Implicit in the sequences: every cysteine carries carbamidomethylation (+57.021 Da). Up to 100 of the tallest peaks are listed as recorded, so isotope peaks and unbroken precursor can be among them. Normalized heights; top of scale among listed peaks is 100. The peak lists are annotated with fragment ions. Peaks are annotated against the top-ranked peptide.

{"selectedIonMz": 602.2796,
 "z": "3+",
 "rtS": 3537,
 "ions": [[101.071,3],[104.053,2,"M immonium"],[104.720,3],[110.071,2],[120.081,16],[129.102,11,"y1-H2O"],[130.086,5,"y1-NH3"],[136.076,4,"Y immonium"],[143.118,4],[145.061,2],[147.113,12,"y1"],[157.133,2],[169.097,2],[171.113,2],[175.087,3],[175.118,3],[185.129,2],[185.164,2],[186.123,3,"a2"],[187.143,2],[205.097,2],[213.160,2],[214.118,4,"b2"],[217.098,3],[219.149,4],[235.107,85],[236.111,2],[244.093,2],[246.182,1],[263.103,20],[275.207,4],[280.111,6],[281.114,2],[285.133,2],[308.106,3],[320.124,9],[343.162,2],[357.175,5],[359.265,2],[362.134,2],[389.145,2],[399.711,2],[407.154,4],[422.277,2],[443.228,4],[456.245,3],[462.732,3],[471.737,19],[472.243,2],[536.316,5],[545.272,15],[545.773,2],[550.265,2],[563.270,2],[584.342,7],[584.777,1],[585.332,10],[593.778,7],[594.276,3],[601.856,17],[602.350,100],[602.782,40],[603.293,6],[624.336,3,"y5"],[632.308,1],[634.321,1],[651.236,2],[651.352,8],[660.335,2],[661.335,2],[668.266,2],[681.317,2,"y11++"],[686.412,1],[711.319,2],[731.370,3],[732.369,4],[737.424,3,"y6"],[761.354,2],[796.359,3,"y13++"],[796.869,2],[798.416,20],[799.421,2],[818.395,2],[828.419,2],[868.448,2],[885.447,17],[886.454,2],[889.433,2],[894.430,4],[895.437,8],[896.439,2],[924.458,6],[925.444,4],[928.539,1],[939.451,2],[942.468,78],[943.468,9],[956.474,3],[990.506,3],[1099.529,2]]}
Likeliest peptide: VNTEMM(+15.99)NTMIYDKAK
Confidence in the match: less likely, 35%
Could also be: VNTEM(+15.99)MNTMIYDKAK, less likely, 30%; VNTEMMNTM(+15.99)IYDKAK, less likely, 25%
The site of the modification is ambiguous.
Probably co-isolated: DFGSFDNFKK, charge 2, m/z 602.78; its peaks: 263.103 is b2; 275.207 is y2; 320.124 is b3; 407.154 is b4; 422.277 is y3; 536.316 is y4; 798.416 is y6; 885.447 is y7; 942.468 is y8

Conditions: Proteolysis was carried out with trypsin. Acquired on Orbitrap Exploris 480 with HCD.